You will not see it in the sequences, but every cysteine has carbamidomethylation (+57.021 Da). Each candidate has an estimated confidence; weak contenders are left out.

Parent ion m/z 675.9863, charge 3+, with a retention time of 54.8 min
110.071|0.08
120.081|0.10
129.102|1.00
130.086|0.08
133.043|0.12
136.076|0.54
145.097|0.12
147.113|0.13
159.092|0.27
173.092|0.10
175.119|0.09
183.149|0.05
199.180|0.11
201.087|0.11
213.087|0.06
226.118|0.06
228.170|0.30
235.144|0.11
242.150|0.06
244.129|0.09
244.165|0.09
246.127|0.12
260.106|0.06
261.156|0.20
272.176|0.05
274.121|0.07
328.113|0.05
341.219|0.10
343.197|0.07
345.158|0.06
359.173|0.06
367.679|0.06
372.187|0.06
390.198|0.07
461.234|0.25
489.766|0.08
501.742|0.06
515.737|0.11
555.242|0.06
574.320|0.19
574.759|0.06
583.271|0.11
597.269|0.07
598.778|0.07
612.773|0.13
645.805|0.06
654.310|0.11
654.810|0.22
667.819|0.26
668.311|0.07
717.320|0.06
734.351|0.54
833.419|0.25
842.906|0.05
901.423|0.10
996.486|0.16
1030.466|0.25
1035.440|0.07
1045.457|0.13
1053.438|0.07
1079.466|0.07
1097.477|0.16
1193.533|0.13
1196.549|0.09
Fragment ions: 147.11 [y1+], 261.16 [y2+], 390.20 [y3+], 461.23 [y4+], 574.32 [y5+], 734.35 [y6+], 367.68 [y6++], 833.42 [y7+], 996.49 [y8+], 1196.55 [y10+], 598.78 [y10++], 228.17 [b2+], 343.20 [b3+], 901.42 [b8+], 1030.47 [b9+], 515.74 [b9++], 1193.53 [b10+], 597.27 [b10++], 129.10 [y1-H2O+], 130.09 [y1-NH3+], 244.13 [y2-NH3+], 372.19 [y3-H2O+], 717.32 [y6-NH3+], 173.09 [int. EA-CO], 201.09 [int. EA], 246.13 [int. CI-CO], 260.11 [int. VC], 274.12 [int. CI], 345.16 [int. CIA], 133.04 [imm. C(cam)], 136.08 [imm. Y]
Best hit: KVDKN[Deamidated]DEAEYVCIAENK
Certainty: 0.90
Modifications: deamidation on N5 | Calculated monoisotopic mass: 2024.9361 Da | Matched intensity: 63% | Backbone bonds with an ion: 12 of 16 | From protein: Neural cell adhesion molecule 1 (NCAM1, P31836) | Residues: 275-291 | Taxon: Bos taurus | Order not fixed by the main ion series: K1-V2, K4-E7

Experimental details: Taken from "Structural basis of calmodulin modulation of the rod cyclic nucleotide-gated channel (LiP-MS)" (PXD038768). The sample was sourced from Bos taurus. Sample details: material: rod outer segment membranes. Proteolysis: trypsin. Acquisition: HCD on Orbitrap Exploris 480.